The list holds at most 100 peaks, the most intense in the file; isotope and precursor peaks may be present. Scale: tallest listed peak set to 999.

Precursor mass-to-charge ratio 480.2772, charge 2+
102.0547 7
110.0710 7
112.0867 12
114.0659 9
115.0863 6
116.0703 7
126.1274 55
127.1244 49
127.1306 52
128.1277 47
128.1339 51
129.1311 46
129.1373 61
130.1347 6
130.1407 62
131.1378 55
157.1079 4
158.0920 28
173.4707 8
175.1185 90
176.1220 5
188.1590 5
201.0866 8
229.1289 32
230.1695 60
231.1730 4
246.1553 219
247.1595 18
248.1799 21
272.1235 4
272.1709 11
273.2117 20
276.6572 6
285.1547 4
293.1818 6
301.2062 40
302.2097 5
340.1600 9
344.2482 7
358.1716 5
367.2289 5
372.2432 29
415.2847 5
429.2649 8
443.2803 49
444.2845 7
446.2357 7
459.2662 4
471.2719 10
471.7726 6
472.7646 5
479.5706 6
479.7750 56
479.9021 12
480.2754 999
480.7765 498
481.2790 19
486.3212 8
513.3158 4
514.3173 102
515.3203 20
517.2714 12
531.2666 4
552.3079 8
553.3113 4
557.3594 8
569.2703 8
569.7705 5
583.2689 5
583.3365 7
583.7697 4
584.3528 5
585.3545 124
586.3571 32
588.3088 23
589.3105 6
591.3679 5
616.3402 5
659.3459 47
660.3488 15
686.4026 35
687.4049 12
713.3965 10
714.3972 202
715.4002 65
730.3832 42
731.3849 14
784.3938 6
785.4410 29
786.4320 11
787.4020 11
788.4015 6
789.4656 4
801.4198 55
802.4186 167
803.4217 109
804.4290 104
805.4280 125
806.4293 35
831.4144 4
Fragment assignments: y1 +R (175.12); y2 +A (246.16); y4 +AE (446.24); y5 +A (517.27); y6 +A (588.31); y7 +A (659.35); b1 +(tmt)-A (301.21); b2 +A (372.24); b3 +A (443.28); b4 +A (514.32); b5 +A (585.35); b6 +E (714.40); b7 +A (785.44); y1-H2O (157.11); y1-NH3 (158.09); y2-NH3 (229.13); y3-NH3 (358.17); a1 (273.21); a2 (344.25); a3 (415.28); a4 (486.32); a5 (557.36); a6 (686.40); precursor-H2O(2+) (471.27); precursor(2+) (480.28); int. AE (201.09); int. AAE (272.12); int. AAAA (285.15); E immonium (102.05); R-NH3 immonium (112.09); tag ion (230.17); reporter ion (126.13); reporter ion (127.12); reporter ion (127.13); reporter ion (128.13); reporter ion (128.13); reporter ion (129.13); reporter ion (129.14); reporter ion (130.13); reporter ion (130.14); reporter ion (131.14); y1 isotope (176.12); tag ion isotope (231.17); y2 isotope (247.16); b1 isotope (302.21); b3 isotope (444.28); precursor-H2O(2+) isotope (471.77); precursor(2+) isotope (480.78); precursor(2+) 2nd isotope (481.28); b4 isotope (515.32); b5 isotope (586.36); y6 isotope (589.31); y7 isotope (660.35); a6 isotope (687.40); b6 isotope (715.40)
Best match: (tmt)-AAAAAEAR - 99%
Molecular formula: C37[13C]4H71N12[15N]O13 | Calculated monoisotopic mass: 958.5399 Da | Mass error: -0.0 ppm | Intensity explained: 78% | Backbone bonds with an ion: 7 of 7 | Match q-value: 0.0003 | Protein: Uncharacterized protein (CTHT_0009570, G0S0C9) | Residues: 72-79 | Organism: Chaetomium thermophilum | Stretches of unproven order: none

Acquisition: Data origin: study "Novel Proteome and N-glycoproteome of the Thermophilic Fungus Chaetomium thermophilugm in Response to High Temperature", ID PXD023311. The sample analysed here came from Thermochaetoides thermophila. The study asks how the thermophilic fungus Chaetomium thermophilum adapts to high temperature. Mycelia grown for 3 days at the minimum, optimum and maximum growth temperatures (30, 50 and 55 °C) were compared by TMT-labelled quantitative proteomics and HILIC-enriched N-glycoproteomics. enzyme=trypsin. The peptide ions were fragmented by HCD; the mass spectrometer was Q Exactive Plus.